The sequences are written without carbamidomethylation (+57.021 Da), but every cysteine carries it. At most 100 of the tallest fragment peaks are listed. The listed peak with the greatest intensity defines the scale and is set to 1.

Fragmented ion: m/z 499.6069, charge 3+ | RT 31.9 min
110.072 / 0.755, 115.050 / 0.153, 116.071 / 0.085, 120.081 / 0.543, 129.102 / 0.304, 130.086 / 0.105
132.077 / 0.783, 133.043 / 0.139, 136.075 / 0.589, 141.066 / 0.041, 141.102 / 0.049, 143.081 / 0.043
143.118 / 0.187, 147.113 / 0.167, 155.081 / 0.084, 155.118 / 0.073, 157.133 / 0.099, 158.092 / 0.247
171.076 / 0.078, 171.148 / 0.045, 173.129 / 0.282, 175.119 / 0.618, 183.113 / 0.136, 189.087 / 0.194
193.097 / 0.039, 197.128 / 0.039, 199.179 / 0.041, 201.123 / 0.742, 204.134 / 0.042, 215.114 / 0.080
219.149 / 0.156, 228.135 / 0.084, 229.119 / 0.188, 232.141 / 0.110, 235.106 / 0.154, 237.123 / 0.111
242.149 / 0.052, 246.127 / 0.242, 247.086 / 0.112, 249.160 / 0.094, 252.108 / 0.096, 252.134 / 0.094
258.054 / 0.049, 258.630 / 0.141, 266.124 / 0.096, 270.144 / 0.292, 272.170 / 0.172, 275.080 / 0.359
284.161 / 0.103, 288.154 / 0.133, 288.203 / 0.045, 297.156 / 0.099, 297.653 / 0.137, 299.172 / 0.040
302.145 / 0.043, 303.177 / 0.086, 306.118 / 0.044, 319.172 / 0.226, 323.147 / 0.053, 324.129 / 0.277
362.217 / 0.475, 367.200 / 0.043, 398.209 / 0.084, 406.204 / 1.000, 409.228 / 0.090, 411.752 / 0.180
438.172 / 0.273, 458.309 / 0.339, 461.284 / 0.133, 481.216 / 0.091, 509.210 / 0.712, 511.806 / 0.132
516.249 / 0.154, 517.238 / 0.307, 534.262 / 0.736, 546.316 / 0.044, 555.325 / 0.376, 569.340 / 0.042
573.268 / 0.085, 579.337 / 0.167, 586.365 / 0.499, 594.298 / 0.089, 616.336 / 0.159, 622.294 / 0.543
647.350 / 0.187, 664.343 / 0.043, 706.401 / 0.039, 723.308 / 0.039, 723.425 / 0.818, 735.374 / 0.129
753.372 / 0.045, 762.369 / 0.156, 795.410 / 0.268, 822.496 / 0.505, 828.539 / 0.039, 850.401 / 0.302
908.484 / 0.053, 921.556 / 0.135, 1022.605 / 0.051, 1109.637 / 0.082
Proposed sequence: NCISTVVHQGLIR
Chance of being right: 99%
Other contenders: nothing close
Modifications: only the fixed ones | Molecular formula: C63H109N21O19S | Calculated monoisotopic mass: 1495.7929 Da | Mass error: +4.0 ppm | Protein: DNA-dependent protein kinase catalytic subunit (PRKDC, P78527) | Position in protein: 477-489 | Order not fixed by the main ion series: N1-C2, G10-L11
Matched peaks: 175.12 [y1] | 288.20 [y2] | 458.31 [y4] | 586.37 [y5] | 723.43 [y6] | 362.22 [y6 2+] | 822.50 [y7] | 411.75 [y7 2+] | 921.56 [y8] | 461.28 [y8 2+] | 1022.61 [y9] | 511.81 [y9 2+] | 1109.64 [y10] | 555.33 [y10 2+] | 275.08 [b2] | 158.09 [y1-NH3] | 569.34 [y5-NH3] | 706.40 [y6-NH3] | 546.32 [y10-H2O 2+] | 258.05 [b2-NH3] | 247.09 [a2] | 270.14 [int(STV-H2O)] | 288.15 [int(STV)] | 299.17 [int(QGL)] | 323.15 [int(HQG)] | 110.07 [immonium H] | 133.04 [immonium C(cam)]

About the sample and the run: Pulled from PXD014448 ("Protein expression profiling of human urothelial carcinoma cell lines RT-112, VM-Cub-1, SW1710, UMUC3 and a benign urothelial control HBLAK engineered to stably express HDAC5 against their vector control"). The sample analysed here came from Homo sapiens. Recorded for this sample: strain: UM-UC-3; material: cultured cells; genotype: HDAC5 overexpression (lentiviral); health: urothelial carcinoma; medium: DMEM GlutaMAX with 10% fetal calf serum. Digestion enzyme: trypsin. The instrument in this experiment was Q Exactive; ions were fragmented by HCD.